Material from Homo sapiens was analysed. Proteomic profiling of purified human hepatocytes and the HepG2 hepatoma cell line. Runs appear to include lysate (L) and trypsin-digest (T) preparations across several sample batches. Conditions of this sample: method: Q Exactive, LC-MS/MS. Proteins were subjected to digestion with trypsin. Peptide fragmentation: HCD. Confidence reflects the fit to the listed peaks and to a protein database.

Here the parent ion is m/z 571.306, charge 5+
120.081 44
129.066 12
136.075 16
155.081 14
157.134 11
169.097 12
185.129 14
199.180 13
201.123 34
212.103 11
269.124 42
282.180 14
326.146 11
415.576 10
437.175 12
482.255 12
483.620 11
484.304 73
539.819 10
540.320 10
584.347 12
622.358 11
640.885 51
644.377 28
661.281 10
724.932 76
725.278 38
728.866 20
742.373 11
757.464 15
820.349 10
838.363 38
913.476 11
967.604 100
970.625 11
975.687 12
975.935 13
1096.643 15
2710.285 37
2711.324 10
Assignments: 644.377 -> y5, 757.464 -> y6, 967.604 -> y8, 484.304 -> y8^2, 1096.643 -> y9, 584.347 -> y10^2, 640.885 -> y11^2, 724.932 -> y13^2, 483.620 -> y13^3, 725.278 -> b6, 838.363 -> b7, 539.819 -> y9-H2O^2, 661.281 -> b6-CH4SO, 820.349 -> b7-H2O, 129.066 -> internal AG, 155.081 -> internal GP, 157.134 -> internal IA-CO, 169.097 -> internal PA, 185.129 -> internal IA, 212.103 -> internal NP, 269.124 -> internal PGN, 282.180 -> internal PAL, 326.146 -> internal GPGN, 136.075 -> imm. Y, 540.320 -> y9-H2O^2 13C
ID: M[Oxidation]EYDGILIAGGPGNPALAEPLIQNVRK
P(correct): 0.90
PTMs: oxidation on M1
Matched intensity: 71%
Cleavages seen: 9 of 26
Protein: Carbamoyl-phosphate synthase [ammonia], mitochondrial (CPS1, P31327)
Species: Homo sapiens
Neutral mass: 2851.494 Da
Residues whose order the peaks leave open: M1-I6, I8-N14, P15-A16, P20-L21, Q23-K27